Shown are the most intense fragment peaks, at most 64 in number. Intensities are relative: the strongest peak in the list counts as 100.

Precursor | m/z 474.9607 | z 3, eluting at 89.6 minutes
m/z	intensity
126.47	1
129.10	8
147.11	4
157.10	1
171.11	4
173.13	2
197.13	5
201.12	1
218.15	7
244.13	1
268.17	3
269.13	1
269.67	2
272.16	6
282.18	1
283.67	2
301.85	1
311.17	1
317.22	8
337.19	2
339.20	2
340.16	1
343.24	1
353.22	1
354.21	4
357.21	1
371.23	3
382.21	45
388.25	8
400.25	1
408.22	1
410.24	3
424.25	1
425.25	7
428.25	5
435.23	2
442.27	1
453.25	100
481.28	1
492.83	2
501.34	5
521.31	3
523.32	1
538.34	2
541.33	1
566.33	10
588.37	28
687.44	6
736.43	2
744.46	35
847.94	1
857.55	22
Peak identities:
147.11  y1 +K
218.15  y2 +A
317.22  y3 +V
388.25  y4 +A
501.34  y5 +L
588.37  y6 +S
687.44  y7 +V
744.46  y8 +G
857.55  y9 +L
197.13  b2 +(+26)-LG
268.17  b3 +A
382.21  b4 +N
453.25  b5 +A
566.33  b6 +I
129.10  y1-H2O
201.12  y2-NH3
371.23  y4-NH3
435.23  b5-H2O
354.21  a4
425.25  a5
538.34  a6
157.10  internal GV
171.11  internal LG
244.13  internal GVS
272.16  internal SLA
357.21  internal LGVS
What it could be:
1) (+26)-LGANAILGVSLAVAK - probable
Modified residues: an acetaldehyde adduct on the N-terminus | Explained intensity: 88% | Bond coverage: 13 of 14 | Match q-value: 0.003 | Protein: Enolase (SMACR_00379, A0A8S8ZQ61) | Protein positions: 106-120 | Taxon: Sordaria macrospora | Neutral mass: 1421.860 Da | Order not fixed by the main ion series: L1-G2

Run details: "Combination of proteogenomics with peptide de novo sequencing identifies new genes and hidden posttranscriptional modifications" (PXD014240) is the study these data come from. Species of origin: Sordaria macrospora. Protein digestion was performed with trypsin.